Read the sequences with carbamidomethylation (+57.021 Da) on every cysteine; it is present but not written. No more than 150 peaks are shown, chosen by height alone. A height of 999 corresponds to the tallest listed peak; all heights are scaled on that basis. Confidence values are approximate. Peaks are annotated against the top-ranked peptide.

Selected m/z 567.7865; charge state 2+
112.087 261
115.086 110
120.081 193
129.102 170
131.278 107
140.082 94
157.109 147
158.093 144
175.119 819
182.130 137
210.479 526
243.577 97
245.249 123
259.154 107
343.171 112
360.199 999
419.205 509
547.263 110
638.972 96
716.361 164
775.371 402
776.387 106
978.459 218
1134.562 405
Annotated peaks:
175.12	y1 +R
360.20	y3 +AN
716.36	y6 +QLD
978.46	y8 +FD
419.21	b3 +RFD
547.26	b4 +Q
775.37	b6 +LD
157.11	y1-H2O
158.09	y1-NH3
343.17	y3-NH3
1134.56	prec
112.09	immonium R-NH3
120.08	immonium F
Candidates:
  RFDQLDANR | 99%
PTMs: none; Chemical formula: C47H75N17O16; Intensity explained: 73%; Protein match: Ca2+ sensor (EF-Hand superfamily) (H16_A3531, Q0K5Y1); Taxon: Cupriavidus necator; Neutral mass: 1133.558 Da

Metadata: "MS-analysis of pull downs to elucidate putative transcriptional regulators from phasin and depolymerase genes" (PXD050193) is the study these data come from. Organism(s): Cupriavidus necator H16. The sample: strain: Re2058/pCB113 (derived from H16); material: promoter pull-down eluate from crude protein extract; medium: mineral salts medium with canola oil and urea; treatment: promoter DNA pull-down. The digest was prepared with trypsin. Source instrument: Q Exactive HF. Multiply charged fragments may be listed at their singly charged m/z, since the data were charge-deconvoluted.